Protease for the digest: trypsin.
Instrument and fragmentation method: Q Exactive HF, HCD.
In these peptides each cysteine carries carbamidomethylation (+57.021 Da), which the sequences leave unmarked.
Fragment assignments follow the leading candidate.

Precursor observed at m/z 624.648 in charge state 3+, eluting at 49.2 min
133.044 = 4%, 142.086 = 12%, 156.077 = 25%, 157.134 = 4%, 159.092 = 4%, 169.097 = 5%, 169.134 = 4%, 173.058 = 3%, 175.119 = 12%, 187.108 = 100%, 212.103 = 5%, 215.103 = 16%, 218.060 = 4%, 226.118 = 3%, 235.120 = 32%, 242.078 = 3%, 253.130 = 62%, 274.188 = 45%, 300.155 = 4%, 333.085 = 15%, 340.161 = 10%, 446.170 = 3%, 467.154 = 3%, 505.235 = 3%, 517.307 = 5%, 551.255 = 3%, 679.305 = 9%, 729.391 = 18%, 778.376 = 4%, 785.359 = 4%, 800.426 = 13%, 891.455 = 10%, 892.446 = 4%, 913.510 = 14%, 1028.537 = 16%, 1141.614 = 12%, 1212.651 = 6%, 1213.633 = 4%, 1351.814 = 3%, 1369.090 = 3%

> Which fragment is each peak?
[(175.12, "y1"), (274.19, "y2"), (517.31, "y4"), (729.39, "y6"), (800.43, "y7"), (913.51, "y8"), (1028.54, "y9"), (1141.61, "y10"), (1212.65, "y11"), (215.10, "b2"), (187.11, "a2"), (169.10, "internal AP"), (218.06, "internal GC"), (300.16, "internal ALD"), (333.09, "internal DGC"), (446.17, "internal DGCL"), (133.04, "C(cam) immonium")]

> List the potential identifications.
DVDGCLALDLAPDKDVR 99%

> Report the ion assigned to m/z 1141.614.
The signal at m/z 1141.614 corresponds to y10, namely the last 10 residues (LDLAPDKDVR), charge 1+.

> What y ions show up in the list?
y1, y2, y4, y6, y7, y8, y9, y10 and y11.

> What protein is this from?
Uncharacterized protein (SMACR_00483, A0A8S8ZWY2), residues 209 to 225.

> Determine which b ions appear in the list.
b2.